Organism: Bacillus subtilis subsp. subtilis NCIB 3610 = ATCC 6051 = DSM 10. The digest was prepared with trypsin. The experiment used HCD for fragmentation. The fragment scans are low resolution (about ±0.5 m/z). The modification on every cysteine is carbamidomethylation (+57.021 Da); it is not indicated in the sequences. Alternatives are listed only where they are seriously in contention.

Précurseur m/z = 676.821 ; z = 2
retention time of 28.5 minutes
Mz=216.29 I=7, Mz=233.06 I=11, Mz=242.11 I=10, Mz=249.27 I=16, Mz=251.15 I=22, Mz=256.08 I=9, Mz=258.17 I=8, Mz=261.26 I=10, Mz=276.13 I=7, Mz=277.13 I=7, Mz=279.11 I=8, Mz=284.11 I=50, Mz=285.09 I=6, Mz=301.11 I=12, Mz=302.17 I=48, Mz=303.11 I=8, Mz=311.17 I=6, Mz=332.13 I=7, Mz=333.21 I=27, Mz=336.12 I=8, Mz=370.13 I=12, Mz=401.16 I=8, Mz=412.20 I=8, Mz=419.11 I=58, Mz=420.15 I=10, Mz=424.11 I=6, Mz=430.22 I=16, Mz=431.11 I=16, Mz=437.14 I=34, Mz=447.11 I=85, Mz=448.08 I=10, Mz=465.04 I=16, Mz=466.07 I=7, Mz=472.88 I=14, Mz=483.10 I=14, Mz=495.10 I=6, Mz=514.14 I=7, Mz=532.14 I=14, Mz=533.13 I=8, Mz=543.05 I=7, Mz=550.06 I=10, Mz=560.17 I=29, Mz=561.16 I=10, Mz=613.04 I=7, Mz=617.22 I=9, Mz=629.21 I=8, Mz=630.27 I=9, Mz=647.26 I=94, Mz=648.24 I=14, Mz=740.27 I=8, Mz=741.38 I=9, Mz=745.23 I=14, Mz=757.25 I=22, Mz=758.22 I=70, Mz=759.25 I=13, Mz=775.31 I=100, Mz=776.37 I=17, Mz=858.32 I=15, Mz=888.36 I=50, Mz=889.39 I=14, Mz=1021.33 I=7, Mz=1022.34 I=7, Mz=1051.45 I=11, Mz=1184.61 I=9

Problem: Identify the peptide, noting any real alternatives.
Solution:
1) EGDYIQSINGEK	0.99

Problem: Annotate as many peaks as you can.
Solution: 258.17: y2-H2O | 276.13: y2 | 284.11: b3-H2O | 302.17: b3 | 333.21: y3 | 437.14: a4 | 447.11: y4 | 448.08: y4+i | 465.04: b4 | 550.06: a5 | 560.17: y5 or b5-H2O | 629.21: y6-H2O | 630.27: y6-NH3 | 647.26: y6 | 648.24: y6+i | 757.25: y7-H2O | 775.31: y7 | 776.37: y7+i | 888.36: y8 | 889.39: y8+i | 1051.45: y9

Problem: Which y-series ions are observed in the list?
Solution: y2, y3, y4, y6, y7, y8 and y9.

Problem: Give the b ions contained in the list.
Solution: b3 and b4.

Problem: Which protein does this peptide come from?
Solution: Regulator of sigma-W protease RasP (rasP, O31754), residues 222 to 233.

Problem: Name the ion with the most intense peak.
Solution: That peak, m/z 775.31, is y7: the last 7 residues (QSINGEK), charge 1+.